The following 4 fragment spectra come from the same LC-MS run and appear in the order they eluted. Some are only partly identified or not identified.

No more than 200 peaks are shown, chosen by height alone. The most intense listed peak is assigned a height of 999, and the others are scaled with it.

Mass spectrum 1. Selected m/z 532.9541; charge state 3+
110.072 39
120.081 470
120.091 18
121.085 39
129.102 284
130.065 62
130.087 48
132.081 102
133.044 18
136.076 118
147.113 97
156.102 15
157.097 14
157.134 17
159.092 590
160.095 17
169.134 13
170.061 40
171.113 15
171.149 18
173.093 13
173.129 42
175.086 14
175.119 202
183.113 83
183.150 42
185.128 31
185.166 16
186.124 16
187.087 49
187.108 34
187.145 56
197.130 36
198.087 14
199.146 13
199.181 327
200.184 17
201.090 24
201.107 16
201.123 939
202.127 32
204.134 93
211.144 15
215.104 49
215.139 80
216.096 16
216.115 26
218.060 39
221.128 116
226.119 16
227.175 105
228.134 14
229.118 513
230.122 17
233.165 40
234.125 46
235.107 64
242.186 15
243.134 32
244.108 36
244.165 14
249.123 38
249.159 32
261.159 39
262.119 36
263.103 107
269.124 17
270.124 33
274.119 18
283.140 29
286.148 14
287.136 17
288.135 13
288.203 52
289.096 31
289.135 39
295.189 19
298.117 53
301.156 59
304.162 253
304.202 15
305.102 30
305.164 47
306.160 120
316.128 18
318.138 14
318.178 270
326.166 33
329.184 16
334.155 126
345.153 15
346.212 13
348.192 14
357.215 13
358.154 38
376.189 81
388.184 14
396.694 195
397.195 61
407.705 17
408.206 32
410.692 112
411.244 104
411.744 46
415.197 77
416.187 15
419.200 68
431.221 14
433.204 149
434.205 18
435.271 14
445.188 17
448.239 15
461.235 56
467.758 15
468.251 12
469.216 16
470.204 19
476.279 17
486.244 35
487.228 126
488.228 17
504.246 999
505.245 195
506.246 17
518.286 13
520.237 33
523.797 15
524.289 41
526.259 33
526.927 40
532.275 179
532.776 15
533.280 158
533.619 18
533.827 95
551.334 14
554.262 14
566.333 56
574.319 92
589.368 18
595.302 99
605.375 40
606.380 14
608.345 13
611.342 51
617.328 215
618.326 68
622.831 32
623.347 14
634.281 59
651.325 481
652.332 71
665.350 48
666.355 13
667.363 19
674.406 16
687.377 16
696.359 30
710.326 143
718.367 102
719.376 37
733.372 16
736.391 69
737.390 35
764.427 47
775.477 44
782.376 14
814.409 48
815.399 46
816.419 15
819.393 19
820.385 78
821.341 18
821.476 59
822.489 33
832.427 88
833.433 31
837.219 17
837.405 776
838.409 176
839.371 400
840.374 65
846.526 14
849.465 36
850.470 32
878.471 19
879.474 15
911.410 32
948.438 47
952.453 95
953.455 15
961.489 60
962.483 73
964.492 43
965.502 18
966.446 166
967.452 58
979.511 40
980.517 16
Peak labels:
- y1 +R, 175.119
- y2 +E, 304.162
- y3 +E, 433.204
- y4 +A, 504.246
- y5 +L, 617.328
- y6 +T, 718.367
- y7 +N, 832.427
- b2 +IK, 242.186
- b3 +D, 357.215
- b6 +FLF, 764.427
- b7 +N, 878.471
- b8 +T, 979.511
- y2-H2O, 286.148
- y2-NH3, 287.136
- y3-H2O, 415.197
- y4-NH3^2+, 244.108
- y7-H2O, 814.409
- y7-NH3, 815.399
- y7-H2O^2+, 407.705
- y7-NH3^2+, 408.206
- y8-H2O, 961.489
- y12-NH3^2+, 733.372
- b7-NH3^2+, 431.221
- b8-NH3, 962.483
- internal NTL, 329.184
- internal DFL, 376.189
- immonium F, 120.081
- immonium F isotope, 121.085
- y2 isotope, 305.164
- y3 isotope, 434.205
- y4 isotope, 505.245
- y4 2nd isotope, 506.246
- y5 isotope, 618.326
- y6 isotope, 719.376
- y7 isotope, 833.433
- b7 isotope, 879.474
- b8 isotope, 980.517
Best hit: IKDFLFNTLAEER via the M+1 peak
Conf.: almost certain

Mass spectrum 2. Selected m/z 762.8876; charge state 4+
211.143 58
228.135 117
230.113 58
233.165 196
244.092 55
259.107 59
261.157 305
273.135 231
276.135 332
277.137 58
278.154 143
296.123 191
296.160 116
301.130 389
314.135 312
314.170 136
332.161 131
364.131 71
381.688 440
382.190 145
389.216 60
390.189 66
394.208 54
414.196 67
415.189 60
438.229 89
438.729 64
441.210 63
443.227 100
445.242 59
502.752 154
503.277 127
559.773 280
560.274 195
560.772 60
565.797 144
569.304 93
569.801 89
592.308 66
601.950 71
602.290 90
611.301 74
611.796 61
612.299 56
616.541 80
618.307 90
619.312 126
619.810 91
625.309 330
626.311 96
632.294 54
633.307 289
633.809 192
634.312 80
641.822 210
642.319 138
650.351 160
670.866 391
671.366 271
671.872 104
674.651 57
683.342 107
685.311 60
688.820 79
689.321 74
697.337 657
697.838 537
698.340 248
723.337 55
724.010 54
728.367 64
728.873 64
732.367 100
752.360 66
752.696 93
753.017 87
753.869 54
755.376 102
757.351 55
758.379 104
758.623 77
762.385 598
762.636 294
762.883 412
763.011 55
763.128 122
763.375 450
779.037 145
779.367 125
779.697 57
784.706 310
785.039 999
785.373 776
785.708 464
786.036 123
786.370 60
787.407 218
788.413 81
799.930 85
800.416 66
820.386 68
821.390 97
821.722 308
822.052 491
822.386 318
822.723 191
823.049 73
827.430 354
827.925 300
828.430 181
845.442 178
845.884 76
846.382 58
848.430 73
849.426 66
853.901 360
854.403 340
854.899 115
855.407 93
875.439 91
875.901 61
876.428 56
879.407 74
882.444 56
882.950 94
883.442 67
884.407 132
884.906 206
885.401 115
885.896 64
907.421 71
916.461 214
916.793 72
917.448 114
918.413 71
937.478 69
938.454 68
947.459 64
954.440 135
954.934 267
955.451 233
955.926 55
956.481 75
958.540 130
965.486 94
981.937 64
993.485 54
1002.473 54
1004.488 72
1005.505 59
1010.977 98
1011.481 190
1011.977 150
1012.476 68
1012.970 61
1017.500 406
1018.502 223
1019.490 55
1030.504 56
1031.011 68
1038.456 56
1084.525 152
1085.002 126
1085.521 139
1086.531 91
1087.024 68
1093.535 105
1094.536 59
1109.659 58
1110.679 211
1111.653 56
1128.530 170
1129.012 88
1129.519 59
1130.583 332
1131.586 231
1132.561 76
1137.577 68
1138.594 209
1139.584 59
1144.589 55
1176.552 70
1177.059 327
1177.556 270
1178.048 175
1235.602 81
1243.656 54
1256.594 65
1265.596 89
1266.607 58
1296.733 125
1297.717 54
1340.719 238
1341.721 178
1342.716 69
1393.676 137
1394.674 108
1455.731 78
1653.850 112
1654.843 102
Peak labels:
- y3 +GGK, 261.157
- y5 +LE, 503.277
- y6 +F, 650.351
- y7 +H, 787.407
- y7^2+, 394.208
- y8 +E, 916.461
- y9 +T, 1017.500
- y10 +L, 1130.583
- y10^2+, 565.797
- y11 +I, 1243.656
- y12 +P, 1340.719
- y12^2+, 670.866
- y13 +D, 1455.731
- y15 +PT, 1653.850
- y15^2+, 827.430
- b2 +HY, 301.130
- b6, 625.309
- b7^2+ +H, 381.688
- b8^2+ +L, 438.229
- b9 +E, 1004.488
- b9^2+, 502.752
- b10^2+ +N, 559.773
- b11 +F, 1265.596
- b11^2+, 633.307
- b12 +Q, 1393.676
- b12^2+, 697.337
- b15^2+ +PTD, 853.901
- b16^3+ +P, 601.950
- y16-H2O^2+, 882.444
- y16-NH3^2+, 882.950
- y17-NH3^2+, 956.481
- b12-NH3^2+, 688.820
- a2, 273.135
- p^4+, 762.385
- internal PI, 211.143
- internal EN, 244.092
- internal FQ, 276.135
- internal PTD-H2O, 296.123
- internal PTD, 314.135
- internal FQ isotope, 277.137
- b7^2+ isotope, 382.190
- b8^2+ isotope, 438.729
- b10^2+ isotope, 560.274
- b10^2+ 2nd isotope, 560.772
- b16^3+ isotope, 602.290
- b6 isotope, 626.311
- b11^2+ isotope, 633.809
- b11^2+ 2nd isotope, 634.312
- y12^2+ isotope, 671.366
- y12^2+ 2nd isotope, 671.872
- b12-NH3^2+ isotope, 689.321
- b12^2+ isotope, 697.838
- b12^2+ 2nd isotope, 698.340
- p^4+ isotope, 762.636
- p^4+ 2nd isotope, 762.883
- p^4+ 3rd isotope, 763.128
- y7 isotope, 788.413
- y15^2+ isotope, 827.925
- y15^2+ 2nd isotope, 828.430
- b15^2+ isotope, 854.403
- b15^2+ 2nd isotope, 854.899
- b15^2+ 3rd isotope, 855.407
- y9 isotope, 1018.502
- y10 isotope, 1131.586
- b11 isotope, 1266.607
- y12 isotope, 1341.721
- y12 2nd isotope, 1342.716
- b12 isotope, 1394.674
- y15 isotope, 1654.843
Best hit: HYGGPIHLENFQPTDPILTEHFLEGGK via the M+2 peak
Conf.: almost certain

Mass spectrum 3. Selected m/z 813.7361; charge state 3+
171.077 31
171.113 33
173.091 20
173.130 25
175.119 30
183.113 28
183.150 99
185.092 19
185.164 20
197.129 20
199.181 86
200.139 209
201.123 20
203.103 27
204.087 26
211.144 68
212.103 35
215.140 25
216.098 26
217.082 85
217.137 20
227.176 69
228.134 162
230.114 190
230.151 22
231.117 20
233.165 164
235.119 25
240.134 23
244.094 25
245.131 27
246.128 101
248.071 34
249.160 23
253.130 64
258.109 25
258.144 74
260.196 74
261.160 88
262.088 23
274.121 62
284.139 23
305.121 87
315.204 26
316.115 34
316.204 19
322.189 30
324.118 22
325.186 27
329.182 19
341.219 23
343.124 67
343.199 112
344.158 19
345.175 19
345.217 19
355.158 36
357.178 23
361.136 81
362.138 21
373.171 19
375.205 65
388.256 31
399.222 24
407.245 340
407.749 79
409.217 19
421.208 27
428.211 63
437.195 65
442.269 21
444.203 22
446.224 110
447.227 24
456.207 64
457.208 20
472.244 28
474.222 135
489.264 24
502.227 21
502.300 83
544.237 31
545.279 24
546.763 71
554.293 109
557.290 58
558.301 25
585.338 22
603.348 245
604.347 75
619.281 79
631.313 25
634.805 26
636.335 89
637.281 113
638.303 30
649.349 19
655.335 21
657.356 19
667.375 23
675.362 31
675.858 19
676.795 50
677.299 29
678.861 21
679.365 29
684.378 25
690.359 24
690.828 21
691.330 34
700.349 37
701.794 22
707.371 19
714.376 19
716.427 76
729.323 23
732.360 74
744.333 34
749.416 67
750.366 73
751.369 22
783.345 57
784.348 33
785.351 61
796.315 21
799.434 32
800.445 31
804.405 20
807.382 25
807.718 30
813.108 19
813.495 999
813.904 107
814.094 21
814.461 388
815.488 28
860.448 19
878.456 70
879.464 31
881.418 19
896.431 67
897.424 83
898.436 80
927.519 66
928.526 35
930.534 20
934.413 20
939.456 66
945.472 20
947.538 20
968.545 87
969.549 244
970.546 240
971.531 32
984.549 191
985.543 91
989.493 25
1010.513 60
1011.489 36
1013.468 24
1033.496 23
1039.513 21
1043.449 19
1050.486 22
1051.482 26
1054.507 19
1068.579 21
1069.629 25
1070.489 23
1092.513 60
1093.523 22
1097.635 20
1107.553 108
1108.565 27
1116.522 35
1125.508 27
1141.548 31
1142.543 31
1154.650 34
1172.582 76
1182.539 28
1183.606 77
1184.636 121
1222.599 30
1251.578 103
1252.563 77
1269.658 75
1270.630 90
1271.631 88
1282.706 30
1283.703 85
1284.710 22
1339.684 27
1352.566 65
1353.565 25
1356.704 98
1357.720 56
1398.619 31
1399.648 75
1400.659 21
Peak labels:
- y2 +IK, 260.196
- y3 +Q, 388.256
- y4 +N, 502.300
- y5 +T, 603.348
- y6 +I, 716.427
- y7^2+ +P, 407.245
- y8 +N, 927.519
- y9 +G, 984.549
- y10 +L, 1097.635
- y11 +G, 1154.650
- y13 +SN[Deamidated], 1356.704
- y13^2+, 678.861
- y14^2+ +A, 714.376
- b2 +TD, 217.082
- b4 +SG, 361.136
- b5 +I, 474.222
- b6 +Y, 637.281
- b7 +L, 750.366
- y5-H2O, 585.338
- y13-NH3, 1339.684
- b4-H2O, 343.124
- b5-H2O, 456.207
- b6-H2O, 619.281
- b7-H2O, 732.360
- a5, 446.224
- internal GLG, 228.134
- internal SGI-H2O, 240.134
- internal SGI, 258.144
- internal NPI, 325.186
- internal ITN, 329.182
- internal TNQ, 344.158
- internal DSGI, 373.171
- internal SGIY, 421.208
- internal PITNQ, 554.293
- internal PITNQI, 667.375
- b4 isotope, 362.138
- y7^2+ isotope, 407.749
- a5 isotope, 447.227
- b5-H2O isotope, 457.208
- y5 isotope, 604.347
- y13^2+ isotope, 679.365
- b7 isotope, 751.369
- y8 isotope, 928.526
Best hit: TDSGIYLC[Carbamidomethyl]TASN[Deamidated]GLGNPITNQIK via the M+1 peak
Conf.: highly likely

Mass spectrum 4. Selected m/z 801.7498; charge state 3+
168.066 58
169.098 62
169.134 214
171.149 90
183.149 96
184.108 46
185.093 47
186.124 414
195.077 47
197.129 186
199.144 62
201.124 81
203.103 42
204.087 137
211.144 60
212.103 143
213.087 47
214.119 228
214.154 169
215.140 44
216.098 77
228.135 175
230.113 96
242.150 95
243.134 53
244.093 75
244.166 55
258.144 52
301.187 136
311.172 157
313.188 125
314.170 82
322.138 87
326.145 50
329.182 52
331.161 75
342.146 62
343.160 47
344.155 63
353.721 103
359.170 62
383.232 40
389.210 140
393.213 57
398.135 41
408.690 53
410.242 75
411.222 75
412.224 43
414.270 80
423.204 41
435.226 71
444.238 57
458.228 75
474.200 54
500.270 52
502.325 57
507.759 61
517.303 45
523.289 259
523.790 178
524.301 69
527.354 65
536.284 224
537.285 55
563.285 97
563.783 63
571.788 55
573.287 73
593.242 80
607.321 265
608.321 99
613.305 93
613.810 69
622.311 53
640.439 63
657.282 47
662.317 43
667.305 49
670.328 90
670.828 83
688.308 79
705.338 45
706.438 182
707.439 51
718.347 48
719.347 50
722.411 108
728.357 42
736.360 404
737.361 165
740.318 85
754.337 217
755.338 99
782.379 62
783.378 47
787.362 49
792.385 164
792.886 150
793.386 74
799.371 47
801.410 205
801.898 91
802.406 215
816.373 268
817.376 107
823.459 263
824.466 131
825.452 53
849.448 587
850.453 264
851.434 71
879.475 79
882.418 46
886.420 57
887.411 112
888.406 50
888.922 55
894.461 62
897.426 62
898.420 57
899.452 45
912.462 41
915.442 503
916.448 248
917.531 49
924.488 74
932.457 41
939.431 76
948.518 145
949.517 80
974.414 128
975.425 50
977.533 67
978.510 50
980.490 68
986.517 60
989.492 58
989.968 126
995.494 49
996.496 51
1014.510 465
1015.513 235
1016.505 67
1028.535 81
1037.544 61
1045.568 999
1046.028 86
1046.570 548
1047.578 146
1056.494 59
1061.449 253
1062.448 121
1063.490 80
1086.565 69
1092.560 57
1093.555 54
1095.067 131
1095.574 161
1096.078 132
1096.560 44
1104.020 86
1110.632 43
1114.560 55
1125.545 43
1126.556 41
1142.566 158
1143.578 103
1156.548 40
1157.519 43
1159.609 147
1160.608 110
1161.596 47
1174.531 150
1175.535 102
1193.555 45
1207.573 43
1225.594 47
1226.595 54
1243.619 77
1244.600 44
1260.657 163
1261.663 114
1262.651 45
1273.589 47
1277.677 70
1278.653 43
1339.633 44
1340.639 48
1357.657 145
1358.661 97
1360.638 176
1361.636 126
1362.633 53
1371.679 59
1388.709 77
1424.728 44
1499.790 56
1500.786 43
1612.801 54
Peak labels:
- y2 +PK, 244.166
- y3 +G, 301.187
- y4 +L, 414.270
- y5 +L, 527.354
- y6 +I, 640.439
- y12, 1277.677
- y13 +F, 1424.728
- y15 +GM, 1612.801
- y18^2+ +LN[Deamidated]H, 989.492
- y19^2+ +L, 1046.028
- b2 +NV, 214.119
- b3 +V, 313.188
- b13, 1357.657
- b18^2+, 995.494
- y12-NH3, 1260.657
- y18-H2O^2+, 980.490
- y20-H2O^2+, 1086.565
- b13-H2O, 1339.633
- b13-NH3, 1340.639
- b13-H2O^2+, 670.328
- a2, 186.124
- b13-H2O^2+ isotope, 670.828
- y12-NH3 isotope, 1261.663
- b13 isotope, 1358.661
Best hit: NVVLLN[Deamidated]HGMFGSSENYILLGPK
Conf.: more likely than not

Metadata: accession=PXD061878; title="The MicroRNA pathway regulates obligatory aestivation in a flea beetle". Taxonomy: Psylliodes chrysocephalus. Recorded for this sample: material: whole body, adult females (pool of 4). The sample was digested using trypsin. The instrument was Q Exactive, and the fragmentation method was HCD.